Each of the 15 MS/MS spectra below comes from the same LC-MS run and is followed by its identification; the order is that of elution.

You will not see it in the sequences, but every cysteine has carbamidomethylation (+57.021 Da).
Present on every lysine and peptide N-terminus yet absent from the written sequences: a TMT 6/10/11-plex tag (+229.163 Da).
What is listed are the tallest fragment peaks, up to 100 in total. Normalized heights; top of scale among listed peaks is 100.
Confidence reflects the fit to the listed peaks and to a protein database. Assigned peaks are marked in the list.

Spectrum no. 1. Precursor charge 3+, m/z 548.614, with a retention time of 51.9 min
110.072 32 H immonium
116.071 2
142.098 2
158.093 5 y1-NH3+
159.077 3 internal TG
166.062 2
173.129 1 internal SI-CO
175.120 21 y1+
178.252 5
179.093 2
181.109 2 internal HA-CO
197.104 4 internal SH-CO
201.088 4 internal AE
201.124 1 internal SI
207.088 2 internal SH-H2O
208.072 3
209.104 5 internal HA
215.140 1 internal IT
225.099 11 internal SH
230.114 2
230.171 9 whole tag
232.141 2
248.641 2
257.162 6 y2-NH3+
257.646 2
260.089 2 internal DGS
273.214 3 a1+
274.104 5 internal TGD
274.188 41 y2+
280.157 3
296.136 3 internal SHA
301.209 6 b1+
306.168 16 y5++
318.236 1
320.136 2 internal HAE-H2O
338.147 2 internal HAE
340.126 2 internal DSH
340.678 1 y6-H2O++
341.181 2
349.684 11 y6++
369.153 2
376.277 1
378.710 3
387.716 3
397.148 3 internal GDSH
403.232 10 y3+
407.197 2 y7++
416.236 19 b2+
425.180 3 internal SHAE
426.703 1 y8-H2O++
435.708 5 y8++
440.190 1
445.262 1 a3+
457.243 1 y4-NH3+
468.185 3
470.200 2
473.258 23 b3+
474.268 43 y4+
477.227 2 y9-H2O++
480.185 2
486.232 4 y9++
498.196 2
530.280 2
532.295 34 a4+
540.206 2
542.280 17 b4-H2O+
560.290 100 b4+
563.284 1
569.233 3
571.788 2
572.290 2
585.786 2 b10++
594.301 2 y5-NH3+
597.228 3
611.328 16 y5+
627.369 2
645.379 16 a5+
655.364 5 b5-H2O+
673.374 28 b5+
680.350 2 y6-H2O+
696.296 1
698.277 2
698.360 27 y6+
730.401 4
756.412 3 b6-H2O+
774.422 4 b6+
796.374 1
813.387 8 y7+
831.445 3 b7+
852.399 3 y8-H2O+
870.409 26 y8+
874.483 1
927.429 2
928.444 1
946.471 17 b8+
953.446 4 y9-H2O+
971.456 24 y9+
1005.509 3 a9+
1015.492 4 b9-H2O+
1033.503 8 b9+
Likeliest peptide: ADGSITGDSHAEVR, 0.99
Protein: Methylated-DNA/protein-cysteine methyltransferase (Dhaf_4686, B8FXT2)
Protein positions: 58-71
Precursor neutral mass: 1642.820 Da
Order taken from the database: none

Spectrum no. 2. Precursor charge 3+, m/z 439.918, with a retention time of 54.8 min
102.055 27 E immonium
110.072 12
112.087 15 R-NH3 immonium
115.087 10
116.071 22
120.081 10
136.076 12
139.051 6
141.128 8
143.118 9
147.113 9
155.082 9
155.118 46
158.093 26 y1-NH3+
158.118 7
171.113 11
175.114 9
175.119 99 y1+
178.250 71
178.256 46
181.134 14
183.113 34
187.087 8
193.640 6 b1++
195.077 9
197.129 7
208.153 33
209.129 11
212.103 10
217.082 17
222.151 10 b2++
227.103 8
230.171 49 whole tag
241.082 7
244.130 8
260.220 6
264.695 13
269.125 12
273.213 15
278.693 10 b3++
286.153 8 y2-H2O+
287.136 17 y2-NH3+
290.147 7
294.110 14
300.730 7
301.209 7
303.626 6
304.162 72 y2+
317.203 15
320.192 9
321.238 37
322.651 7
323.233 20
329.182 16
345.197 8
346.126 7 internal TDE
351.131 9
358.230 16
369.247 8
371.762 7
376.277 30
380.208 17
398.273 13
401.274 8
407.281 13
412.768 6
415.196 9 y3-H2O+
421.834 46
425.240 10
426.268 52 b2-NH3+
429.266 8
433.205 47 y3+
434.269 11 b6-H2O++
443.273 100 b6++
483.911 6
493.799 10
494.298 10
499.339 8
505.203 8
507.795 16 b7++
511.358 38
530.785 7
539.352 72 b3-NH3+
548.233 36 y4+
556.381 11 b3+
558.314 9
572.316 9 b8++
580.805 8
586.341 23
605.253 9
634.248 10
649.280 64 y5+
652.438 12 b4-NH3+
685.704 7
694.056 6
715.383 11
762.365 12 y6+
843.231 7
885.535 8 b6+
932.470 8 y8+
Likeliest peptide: RGLITDEER, 0.99
Protein: DNA-directed RNA polymerase subunit beta' (rpoC, Q250N9)
Protein positions: 651-659
Precursor neutral mass: 1316.732 Da
Order taken from the database: none

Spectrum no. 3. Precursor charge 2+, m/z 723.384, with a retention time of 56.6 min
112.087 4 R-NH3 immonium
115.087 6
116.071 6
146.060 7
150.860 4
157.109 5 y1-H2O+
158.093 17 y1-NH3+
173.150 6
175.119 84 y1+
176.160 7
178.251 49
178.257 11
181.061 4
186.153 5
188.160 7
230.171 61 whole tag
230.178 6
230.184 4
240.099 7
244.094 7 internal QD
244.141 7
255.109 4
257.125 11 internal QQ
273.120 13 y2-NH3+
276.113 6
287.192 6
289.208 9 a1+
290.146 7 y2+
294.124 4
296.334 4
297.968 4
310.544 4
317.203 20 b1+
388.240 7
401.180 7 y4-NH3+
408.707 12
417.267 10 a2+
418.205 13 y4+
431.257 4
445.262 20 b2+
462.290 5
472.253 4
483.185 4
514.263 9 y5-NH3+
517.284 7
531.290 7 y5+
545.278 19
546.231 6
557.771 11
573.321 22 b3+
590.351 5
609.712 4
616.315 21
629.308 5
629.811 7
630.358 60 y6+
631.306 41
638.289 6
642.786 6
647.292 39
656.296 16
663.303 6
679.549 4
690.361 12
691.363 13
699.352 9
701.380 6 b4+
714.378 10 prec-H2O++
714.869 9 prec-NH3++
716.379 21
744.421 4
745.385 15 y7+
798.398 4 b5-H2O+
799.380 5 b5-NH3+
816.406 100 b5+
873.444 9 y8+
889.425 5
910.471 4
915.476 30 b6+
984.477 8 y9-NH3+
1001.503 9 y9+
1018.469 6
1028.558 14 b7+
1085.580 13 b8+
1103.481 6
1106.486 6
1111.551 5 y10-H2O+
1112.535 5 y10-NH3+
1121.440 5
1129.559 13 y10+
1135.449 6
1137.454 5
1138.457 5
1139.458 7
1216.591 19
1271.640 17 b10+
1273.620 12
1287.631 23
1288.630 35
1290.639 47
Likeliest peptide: SQQQDVLGADR, 0.99
Protein: Molybdopterin oxidoreductase (Dhaf_4690, B8FXT6)
Protein positions: 103-113
Precursor neutral mass: 1444.753 Da
Order taken from the database: none

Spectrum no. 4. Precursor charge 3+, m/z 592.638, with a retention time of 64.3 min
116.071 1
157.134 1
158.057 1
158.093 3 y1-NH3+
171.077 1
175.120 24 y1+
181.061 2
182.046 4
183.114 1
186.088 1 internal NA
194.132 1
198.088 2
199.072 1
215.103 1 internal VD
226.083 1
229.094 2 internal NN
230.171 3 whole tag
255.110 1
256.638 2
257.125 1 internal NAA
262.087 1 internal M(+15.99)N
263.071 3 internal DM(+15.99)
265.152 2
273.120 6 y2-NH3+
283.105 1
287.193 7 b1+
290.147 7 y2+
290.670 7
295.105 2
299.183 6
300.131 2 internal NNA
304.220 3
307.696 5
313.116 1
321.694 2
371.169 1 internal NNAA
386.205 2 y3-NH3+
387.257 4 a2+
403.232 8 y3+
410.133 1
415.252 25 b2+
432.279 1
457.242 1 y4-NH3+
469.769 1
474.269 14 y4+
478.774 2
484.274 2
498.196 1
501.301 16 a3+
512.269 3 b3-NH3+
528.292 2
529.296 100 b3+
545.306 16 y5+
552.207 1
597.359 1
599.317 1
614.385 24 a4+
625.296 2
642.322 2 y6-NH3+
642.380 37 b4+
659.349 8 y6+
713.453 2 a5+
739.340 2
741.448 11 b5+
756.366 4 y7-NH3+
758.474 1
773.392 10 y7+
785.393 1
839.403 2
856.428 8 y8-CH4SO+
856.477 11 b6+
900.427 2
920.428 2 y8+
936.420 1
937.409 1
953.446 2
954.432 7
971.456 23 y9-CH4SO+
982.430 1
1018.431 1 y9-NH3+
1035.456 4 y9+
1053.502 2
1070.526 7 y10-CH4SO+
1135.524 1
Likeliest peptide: GQNIVDM(+15.99)NNAAIDR, 0.99
Protein: Pyruvate:ferredoxin oxidoreductase (Dhaf_0054, B8FY18)
Protein positions: 592-605
Precursor neutral mass: 1774.892 Da
Order taken from the database: none

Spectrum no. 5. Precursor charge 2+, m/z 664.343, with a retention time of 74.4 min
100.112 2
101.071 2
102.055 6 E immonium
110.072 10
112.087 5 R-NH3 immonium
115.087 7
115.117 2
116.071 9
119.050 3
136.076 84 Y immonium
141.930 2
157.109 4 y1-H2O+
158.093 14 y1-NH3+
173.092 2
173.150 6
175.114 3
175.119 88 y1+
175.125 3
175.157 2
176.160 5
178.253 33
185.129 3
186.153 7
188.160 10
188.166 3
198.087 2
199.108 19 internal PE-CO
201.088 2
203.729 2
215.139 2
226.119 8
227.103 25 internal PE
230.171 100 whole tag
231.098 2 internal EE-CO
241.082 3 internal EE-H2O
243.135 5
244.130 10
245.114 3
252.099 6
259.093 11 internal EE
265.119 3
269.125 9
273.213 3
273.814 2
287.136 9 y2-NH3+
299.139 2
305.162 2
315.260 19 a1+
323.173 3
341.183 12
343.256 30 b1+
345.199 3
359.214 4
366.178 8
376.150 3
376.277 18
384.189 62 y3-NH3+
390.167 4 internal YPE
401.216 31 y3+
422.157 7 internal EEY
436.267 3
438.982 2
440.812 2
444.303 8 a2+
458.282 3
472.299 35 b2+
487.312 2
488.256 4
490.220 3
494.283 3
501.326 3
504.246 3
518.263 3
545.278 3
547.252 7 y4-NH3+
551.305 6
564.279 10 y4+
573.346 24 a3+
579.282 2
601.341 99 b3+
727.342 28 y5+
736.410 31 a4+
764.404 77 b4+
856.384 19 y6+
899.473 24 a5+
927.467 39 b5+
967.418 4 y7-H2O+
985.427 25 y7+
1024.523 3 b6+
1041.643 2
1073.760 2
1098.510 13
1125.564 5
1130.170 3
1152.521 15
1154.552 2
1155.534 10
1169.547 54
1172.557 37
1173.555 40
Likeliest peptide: LEEYYPER, 0.99
Protein: Porphobilinogen deaminase (hemC, B8G2M2)
Protein positions: 25-32
Precursor neutral mass: 1326.671 Da
Order taken from the database: none

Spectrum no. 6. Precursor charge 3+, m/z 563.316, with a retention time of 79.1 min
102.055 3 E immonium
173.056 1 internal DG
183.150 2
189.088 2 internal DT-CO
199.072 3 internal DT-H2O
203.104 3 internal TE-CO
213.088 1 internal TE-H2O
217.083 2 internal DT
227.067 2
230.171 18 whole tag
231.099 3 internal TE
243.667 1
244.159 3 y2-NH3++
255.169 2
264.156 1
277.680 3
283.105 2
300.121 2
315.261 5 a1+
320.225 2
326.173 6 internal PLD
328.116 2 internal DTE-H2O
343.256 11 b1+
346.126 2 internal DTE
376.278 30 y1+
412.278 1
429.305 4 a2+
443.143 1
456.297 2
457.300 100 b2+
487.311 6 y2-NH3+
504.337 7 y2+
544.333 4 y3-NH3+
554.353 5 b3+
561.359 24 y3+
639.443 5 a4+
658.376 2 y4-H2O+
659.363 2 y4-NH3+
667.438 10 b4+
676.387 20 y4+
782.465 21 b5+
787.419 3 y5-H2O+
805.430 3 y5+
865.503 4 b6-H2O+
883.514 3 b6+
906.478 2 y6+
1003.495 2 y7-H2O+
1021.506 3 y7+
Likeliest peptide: INPLDTEDGQK, 0.99
Protein: Citryl-CoA lyase (Dhaf_4207, B8FTX2)
Protein positions: 68-78
Precursor neutral mass: 1686.926 Da
Order taken from the database: none

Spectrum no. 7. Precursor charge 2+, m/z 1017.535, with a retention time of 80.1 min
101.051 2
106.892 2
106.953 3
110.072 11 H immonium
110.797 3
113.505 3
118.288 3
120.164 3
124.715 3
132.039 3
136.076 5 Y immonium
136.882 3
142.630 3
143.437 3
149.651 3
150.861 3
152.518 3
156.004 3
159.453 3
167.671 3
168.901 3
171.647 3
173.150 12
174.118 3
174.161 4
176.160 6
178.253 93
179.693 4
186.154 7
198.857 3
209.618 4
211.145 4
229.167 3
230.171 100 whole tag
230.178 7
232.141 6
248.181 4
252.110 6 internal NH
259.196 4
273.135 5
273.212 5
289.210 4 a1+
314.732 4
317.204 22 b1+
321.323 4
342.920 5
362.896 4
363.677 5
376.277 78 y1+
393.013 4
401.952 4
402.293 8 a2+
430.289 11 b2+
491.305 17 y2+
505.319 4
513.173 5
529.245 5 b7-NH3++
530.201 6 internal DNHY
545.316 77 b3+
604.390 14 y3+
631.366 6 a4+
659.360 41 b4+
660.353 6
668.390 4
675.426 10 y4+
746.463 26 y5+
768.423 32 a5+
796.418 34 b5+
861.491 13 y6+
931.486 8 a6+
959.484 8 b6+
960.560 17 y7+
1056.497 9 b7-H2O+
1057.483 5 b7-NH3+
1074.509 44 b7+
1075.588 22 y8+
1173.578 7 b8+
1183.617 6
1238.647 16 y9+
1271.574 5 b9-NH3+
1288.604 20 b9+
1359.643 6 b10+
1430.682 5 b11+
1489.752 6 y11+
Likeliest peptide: SLDNHYDVDAALDK, 0.99
Protein: Iron-sulfur cluster binding protein (Dhaf_3260, B8G1M6)
Protein positions: 2-15
Precursor neutral mass: 2033.055 Da
Order taken from the database: none

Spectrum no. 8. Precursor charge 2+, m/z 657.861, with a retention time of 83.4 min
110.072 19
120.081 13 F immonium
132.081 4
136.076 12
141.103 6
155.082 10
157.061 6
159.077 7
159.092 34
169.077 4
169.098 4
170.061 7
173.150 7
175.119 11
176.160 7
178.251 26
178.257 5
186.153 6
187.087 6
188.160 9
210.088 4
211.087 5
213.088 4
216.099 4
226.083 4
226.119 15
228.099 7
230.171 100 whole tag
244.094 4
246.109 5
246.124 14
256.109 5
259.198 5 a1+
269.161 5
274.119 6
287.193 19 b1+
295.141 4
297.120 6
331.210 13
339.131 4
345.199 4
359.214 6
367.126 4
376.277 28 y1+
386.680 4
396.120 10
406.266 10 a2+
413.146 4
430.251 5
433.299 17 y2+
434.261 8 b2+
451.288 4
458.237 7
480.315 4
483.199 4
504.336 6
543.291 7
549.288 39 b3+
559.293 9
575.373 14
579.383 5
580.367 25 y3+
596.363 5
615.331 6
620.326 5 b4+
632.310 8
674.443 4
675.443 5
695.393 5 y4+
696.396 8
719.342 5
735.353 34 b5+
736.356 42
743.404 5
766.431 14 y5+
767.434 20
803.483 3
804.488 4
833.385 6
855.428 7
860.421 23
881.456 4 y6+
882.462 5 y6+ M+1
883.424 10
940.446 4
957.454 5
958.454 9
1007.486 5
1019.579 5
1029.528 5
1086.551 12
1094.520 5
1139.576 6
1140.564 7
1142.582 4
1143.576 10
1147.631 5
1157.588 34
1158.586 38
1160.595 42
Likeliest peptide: GFDADFGK, 0.99
Protein: Fumarate reductase/succinate dehydrogenase flavoprotein domain protein (Dhaf_1103, B8FZT9)
Protein positions: 497-504
Precursor neutral mass: 1313.707 Da
Order taken from the database: none
Probably mixed in: ESGEIDFSHSIPDVGR [z=3] - y1+ 175.119, y3+ 331.210, y5+ 543.291, b4+ 632.310, y7+ 743.404, b6+ 860.421, b7+ 1007.486, b8+ 1094.520

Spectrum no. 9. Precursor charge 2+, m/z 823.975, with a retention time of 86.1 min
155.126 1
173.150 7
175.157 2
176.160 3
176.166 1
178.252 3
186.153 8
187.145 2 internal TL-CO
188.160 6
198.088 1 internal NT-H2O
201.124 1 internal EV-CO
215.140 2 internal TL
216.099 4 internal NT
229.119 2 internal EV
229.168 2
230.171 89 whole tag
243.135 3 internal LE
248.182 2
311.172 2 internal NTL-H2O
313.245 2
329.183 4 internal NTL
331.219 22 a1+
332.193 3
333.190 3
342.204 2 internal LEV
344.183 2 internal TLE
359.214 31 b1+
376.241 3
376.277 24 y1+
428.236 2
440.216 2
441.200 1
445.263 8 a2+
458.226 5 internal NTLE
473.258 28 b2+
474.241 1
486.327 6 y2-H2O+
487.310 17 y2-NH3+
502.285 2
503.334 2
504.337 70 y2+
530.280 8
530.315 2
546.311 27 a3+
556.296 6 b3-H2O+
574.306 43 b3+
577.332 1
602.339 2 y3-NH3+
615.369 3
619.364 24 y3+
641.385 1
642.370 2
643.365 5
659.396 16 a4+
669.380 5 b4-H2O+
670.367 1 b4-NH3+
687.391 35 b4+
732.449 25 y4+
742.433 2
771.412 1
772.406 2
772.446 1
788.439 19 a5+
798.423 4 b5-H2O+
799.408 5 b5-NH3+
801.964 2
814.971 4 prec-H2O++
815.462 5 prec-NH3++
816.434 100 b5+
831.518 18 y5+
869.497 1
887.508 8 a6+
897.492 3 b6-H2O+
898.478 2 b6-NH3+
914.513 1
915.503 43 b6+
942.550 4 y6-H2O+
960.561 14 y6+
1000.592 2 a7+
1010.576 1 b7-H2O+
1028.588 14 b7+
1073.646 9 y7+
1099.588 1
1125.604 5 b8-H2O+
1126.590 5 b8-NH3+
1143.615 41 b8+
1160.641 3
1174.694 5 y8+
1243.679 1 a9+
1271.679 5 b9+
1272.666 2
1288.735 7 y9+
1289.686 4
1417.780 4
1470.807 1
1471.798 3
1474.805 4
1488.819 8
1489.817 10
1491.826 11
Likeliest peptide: ENTLEVLDQK, 0.99
Protein: Glyceraldehyde-3-phosphate dehydrogenase (Dhaf_2756, B8FWG9)
Protein positions: 63-72
Precursor neutral mass: 1645.935 Da
Order taken from the database: none

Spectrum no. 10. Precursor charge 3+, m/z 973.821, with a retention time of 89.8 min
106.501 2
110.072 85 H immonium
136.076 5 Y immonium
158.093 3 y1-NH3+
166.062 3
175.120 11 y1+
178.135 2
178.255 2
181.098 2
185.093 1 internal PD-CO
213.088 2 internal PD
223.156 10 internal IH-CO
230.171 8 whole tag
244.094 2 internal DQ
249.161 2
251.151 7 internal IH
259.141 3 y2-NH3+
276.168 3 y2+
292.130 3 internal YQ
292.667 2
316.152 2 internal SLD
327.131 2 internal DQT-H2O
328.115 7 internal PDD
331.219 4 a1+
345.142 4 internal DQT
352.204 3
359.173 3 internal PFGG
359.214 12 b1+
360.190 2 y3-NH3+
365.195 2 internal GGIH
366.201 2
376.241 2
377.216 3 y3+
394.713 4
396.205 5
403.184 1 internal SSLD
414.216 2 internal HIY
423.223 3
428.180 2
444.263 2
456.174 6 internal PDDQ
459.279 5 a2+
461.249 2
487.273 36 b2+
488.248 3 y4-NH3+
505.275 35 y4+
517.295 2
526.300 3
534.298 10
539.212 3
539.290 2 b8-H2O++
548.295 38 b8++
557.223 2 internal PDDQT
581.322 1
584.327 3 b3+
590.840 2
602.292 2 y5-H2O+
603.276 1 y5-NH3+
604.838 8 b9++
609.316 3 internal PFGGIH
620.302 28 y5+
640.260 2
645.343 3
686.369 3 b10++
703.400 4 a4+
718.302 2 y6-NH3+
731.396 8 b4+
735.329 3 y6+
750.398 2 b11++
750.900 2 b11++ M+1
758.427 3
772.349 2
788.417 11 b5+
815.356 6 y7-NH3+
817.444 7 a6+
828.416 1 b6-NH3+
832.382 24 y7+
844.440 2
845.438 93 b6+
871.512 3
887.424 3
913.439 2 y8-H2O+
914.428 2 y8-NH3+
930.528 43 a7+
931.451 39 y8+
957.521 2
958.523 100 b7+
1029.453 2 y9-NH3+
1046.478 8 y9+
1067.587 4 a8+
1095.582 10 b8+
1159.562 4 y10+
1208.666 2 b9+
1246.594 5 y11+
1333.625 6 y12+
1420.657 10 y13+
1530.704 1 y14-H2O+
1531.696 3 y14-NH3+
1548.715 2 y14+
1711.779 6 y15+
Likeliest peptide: EQPFGGIHIYQSSSLDVPDDQTTR, 0.99
Protein: Swt1-like HEPN domain-containing protein (Dhaf_0639, B8FV58)
Protein positions: 728-751
Precursor neutral mass: 2918.441 Da
Order taken from the database: none

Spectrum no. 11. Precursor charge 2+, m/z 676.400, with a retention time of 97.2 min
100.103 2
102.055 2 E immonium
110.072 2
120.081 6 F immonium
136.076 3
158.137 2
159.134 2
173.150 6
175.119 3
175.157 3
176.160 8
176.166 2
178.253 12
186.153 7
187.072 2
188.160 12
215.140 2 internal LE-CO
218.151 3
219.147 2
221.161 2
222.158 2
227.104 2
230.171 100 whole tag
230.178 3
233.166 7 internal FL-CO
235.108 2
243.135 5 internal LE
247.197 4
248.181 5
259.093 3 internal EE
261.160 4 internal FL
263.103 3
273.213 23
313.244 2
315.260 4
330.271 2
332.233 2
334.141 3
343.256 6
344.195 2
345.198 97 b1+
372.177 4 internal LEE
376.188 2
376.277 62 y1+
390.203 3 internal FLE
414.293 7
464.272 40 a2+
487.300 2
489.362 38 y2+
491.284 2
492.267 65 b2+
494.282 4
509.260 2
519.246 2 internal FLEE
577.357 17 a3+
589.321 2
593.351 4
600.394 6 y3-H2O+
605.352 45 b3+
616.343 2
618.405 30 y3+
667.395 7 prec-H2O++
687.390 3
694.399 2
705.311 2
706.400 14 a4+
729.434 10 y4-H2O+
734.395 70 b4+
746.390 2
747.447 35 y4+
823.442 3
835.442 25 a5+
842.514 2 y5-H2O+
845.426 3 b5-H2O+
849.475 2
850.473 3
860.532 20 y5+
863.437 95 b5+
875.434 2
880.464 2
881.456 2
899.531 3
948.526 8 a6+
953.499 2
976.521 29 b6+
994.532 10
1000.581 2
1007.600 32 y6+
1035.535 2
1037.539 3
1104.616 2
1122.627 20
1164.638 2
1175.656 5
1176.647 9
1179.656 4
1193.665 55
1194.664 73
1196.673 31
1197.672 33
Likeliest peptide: DFLEEIK, 0.99
Protein: Isocitrate dehydrogenase [NADP] (Dhaf_1523, B8FP50)
Protein positions: 389-395
Precursor neutral mass: 1350.785 Da
Order taken from the database: none

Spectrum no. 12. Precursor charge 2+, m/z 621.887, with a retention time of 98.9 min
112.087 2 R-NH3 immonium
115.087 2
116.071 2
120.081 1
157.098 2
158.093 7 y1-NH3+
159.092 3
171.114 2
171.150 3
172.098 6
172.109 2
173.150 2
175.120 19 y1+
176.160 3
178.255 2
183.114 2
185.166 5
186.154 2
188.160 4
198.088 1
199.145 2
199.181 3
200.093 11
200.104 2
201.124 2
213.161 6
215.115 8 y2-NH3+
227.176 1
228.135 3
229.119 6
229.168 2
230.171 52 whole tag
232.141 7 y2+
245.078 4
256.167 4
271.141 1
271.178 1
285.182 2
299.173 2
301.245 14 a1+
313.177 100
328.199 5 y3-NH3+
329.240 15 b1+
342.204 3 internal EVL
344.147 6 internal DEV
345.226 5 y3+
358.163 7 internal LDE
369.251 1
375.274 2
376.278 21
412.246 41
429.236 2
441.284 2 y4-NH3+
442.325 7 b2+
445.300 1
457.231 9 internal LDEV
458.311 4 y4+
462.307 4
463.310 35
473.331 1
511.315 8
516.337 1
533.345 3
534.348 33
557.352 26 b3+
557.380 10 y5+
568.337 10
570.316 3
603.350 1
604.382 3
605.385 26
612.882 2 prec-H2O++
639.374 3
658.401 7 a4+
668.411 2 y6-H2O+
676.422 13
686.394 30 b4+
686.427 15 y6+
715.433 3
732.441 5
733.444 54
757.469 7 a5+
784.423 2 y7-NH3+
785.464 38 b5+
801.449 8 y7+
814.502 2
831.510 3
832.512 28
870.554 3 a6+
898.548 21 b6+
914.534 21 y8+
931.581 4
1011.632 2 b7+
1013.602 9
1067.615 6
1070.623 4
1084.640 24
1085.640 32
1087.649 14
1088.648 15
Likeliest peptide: VLDEVLIGR, 0.99
Protein: tRNA modification GTPase MnmE (mnmE, Q24M98)
Protein positions: 62-70
Precursor neutral mass: 1241.759 Da
Order taken from the database: none

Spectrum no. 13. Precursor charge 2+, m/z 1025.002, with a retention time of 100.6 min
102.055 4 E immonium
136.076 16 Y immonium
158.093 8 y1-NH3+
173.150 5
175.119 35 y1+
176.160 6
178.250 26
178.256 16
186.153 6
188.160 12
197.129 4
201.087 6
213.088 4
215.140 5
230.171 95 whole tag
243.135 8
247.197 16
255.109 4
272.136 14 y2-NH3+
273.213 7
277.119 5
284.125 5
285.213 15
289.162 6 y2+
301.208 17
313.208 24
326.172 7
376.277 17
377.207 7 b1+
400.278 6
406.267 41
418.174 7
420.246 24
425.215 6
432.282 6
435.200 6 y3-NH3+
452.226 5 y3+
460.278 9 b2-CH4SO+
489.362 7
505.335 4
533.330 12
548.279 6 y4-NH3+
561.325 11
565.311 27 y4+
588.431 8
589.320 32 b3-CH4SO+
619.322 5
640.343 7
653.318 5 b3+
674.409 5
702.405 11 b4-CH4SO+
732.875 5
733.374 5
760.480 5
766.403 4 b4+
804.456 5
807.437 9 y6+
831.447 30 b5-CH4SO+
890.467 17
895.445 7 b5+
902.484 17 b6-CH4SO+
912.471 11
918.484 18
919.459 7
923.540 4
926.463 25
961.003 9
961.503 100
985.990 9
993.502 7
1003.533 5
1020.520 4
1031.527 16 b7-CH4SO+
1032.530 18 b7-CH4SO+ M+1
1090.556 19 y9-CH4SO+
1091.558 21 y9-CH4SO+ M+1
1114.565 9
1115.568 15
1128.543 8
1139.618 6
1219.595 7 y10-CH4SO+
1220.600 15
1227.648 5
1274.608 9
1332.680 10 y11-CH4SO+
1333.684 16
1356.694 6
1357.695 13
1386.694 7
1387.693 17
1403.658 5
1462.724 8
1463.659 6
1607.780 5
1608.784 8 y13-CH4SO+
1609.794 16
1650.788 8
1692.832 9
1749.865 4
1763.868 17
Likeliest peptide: M(+15.99)FELEAEM(+15.99)LELYNR, 0.90
Protein: ABC transporter related (Dhaf_3134, B8G096)
Protein positions: 94-107
Precursor neutral mass: 2047.989 Da
Order taken from the database: F2-E3, A6-M8, L9-E10

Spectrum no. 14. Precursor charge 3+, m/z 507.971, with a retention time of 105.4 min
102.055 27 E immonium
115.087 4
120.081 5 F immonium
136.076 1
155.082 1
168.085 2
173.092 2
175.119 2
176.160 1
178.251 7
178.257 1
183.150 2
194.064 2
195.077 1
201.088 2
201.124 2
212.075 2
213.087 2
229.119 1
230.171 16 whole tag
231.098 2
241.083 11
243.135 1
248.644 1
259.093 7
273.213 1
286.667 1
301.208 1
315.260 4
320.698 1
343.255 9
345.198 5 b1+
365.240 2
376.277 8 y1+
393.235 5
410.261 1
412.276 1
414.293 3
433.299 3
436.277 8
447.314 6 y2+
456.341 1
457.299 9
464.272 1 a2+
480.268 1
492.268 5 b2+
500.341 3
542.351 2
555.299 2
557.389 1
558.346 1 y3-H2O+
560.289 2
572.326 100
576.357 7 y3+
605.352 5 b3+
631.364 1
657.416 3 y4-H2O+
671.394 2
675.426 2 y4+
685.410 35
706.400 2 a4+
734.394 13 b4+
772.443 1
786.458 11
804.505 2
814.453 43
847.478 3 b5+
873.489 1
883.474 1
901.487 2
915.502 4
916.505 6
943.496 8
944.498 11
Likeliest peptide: DFIEIVEAK, 0.90
Protein: Nuclease SbcCD subunit D (sbcD, B8FW37)
Protein positions: 30-38
Precursor neutral mass: 1520.891 Da
Order taken from the database: none

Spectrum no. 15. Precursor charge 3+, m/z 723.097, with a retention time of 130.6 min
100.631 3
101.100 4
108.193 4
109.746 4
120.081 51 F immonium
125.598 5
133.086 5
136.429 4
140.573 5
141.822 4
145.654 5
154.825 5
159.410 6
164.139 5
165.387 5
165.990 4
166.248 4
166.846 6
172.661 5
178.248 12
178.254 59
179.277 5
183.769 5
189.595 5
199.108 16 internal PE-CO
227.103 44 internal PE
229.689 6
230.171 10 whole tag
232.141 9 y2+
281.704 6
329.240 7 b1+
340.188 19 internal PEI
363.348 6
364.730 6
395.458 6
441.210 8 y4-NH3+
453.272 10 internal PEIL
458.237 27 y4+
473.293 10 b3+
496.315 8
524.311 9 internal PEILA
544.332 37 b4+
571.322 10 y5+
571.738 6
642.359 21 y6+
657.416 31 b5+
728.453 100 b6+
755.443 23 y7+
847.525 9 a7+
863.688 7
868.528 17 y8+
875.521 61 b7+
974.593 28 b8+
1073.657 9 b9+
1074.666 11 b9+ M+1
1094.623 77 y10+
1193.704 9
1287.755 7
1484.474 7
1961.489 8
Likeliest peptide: VGSALAFVVPEILALPEGR, 0.99
Protein: Oligopeptidase F (Dhaf_3050, B8G012)
Protein positions: 106-124
Precursor neutral mass: 2166.269 Da
Order taken from the database: G2-S3, P10-E11, P16-E17, G18-R19

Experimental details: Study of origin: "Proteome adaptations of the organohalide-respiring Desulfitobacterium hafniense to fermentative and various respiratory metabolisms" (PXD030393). Organism: Desulfitobacterium hafniense DCB-2. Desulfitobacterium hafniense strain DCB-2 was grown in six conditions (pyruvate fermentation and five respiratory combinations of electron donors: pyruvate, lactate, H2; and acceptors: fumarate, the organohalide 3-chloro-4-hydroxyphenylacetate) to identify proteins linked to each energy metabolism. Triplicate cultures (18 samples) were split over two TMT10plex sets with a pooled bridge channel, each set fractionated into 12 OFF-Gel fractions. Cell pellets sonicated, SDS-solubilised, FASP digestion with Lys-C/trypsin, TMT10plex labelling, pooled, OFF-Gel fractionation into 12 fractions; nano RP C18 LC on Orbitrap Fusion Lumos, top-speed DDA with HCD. Experimental condition: strain: DCB-2; material: cells; extract: OFF-Gel peptide fraction; fraction: 01. Enzyme used for proteolysis: trypsin. Data were collected with HCD fragmentation on Orbitrap Fusion Lumos.